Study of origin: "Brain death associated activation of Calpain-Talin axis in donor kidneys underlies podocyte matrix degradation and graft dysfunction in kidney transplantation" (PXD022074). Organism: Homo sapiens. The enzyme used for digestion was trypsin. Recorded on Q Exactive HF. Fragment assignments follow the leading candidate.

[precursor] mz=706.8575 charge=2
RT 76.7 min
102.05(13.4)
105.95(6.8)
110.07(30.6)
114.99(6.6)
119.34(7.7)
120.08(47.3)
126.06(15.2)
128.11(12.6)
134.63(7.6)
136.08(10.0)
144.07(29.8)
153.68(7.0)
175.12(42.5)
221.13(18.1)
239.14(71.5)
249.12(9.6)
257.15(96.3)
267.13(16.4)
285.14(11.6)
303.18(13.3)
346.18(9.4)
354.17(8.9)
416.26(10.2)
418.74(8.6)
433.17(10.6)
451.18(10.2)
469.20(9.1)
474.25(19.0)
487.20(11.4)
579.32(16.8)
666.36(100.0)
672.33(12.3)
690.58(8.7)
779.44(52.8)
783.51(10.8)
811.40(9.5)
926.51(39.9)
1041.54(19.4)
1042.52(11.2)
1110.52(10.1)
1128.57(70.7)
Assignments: 666.36 (y5), 257.15 (a2), 1128.57 (y9), 779.44 (y6), 120.08 (immonium F), 175.12 (y1), 926.51 (y7), 144.07 (a1), 1041.54 (y8), 579.32 (y4), 267.13 (b2-H2O), 102.05 (immonium E), 303.18 (y2), 285.14 (b2), 487.20 (b4), 416.26 (y3), 1110.52 (b9), 136.08 (immonium Y), 469.20 (b4-H2O), 354.17 (b3-H2O)
Candidate: (ac)-ELSDFISYLQR
How sure: favoured
Next best: none in contention